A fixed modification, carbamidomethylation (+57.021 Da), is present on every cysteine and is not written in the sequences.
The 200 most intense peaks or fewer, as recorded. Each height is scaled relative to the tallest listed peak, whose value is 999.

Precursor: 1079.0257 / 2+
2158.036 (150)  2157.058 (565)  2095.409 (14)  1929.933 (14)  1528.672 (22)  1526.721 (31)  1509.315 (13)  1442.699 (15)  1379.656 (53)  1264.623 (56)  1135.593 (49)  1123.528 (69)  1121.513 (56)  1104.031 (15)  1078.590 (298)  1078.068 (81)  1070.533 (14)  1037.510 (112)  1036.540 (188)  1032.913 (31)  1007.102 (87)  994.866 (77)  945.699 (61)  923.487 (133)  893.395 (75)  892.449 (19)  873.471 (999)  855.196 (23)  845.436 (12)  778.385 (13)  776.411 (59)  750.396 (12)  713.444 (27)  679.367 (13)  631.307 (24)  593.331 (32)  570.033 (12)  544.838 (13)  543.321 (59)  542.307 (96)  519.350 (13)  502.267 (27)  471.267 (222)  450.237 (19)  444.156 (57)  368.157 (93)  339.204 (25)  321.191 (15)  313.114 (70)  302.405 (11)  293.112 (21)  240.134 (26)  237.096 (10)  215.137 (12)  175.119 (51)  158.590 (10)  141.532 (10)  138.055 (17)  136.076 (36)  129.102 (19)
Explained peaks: y1 at 175.119 | y4 at 471.267 | y5 at 542.307 | y6 at 679.367 | y7 at 776.411 | y8 at 873.471 | y9 at 1036.540 | y10 at 1135.593 | y11 at 1264.623 | y12 at 1379.656 | y13 at 1526.721 | b2 at 240.134 | b3 at 339.204 | b4 at 502.267 | b5 at 631.307 | b6 at 778.385 | b7 at 893.395 | b9 at 1121.513 | b3-H2O at 321.191 | internal YE at 293.112 | imm. Y at 136.076
Plausible peptides:
1. [Gln->pyro-Glu]-QKVYEFDEVYPPHAPQAR | firm
Calculated monoisotopic mass: 2156.0327 Da; Precursor error: +1.9 ppm; Protein: Kinesin-like protein (Tb10.61.1750, Q388B7); Species: Trypanosoma brucei; Measured neutral mass: 2156.037 Da; Residues whose order the peaks leave open: Q1-K2, P15-A17

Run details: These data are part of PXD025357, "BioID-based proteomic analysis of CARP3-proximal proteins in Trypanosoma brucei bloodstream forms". Biological source: Trypanosoma brucei. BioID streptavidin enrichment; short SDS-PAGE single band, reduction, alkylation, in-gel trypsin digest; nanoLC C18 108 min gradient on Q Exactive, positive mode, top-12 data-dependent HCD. Experimental condition: material: cells; time: bloodstream form. Proteins were proteolysed with trypsin. Acquired on Q Exactive. Note that fragments of known charge are reported as if singly charged.